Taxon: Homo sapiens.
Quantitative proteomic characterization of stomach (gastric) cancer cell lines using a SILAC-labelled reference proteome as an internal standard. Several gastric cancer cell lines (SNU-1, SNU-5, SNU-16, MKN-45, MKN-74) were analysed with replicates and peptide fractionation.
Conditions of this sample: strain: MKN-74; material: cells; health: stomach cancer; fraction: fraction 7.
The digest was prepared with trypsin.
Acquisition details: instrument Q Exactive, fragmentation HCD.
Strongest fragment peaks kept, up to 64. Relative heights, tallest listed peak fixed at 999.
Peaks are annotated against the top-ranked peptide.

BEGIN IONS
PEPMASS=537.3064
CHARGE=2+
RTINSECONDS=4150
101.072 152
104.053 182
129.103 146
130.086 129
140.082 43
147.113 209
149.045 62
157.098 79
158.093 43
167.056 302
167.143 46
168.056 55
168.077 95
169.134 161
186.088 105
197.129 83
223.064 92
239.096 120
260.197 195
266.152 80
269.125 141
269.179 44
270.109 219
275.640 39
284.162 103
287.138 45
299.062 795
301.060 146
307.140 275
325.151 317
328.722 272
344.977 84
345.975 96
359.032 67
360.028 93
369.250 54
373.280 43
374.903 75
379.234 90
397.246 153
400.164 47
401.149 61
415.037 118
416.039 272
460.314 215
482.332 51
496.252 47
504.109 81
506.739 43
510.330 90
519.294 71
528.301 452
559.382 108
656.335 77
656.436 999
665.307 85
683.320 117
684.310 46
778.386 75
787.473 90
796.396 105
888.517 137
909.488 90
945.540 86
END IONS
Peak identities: y1 +K (147.11), y2 +L (260.20), y3 +L (373.28), y4 +S (460.31), y5 +V (559.38), y6 +P (656.44), y6++ (328.72), y7 +M (787.47), y8 +T (888.52), y9 +G (945.54), b2 +QG (186.09), b3 +T (287.14), y1-H2O (129.10), y1-NH3 (130.09), b2-H2O (168.08), b3-H2O (269.13), b3-NH3 (270.11), b4-H2O (400.16), b4-NH3 (401.15), b7-H2O (683.32), b7-NH3 (684.31), b8-H2O (796.40), b9-H2O (909.49), a1 (101.07), a2 (158.09), p-H2O++ (528.30), internal PV-CO (169.13), internal PV (197.13), internal PVS-H2O (266.15), internal PVS (284.16), internal PVSL (397.25), internal PVSLL (510.33), imm M (104.05)
ID: QGTMPVSLLK [very high]
Bond coverage: 9 of 9; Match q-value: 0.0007; Protein match: Nucleoporin Nup43 (NUP43, Q8NFH3); Protein's organism: Homo sapiens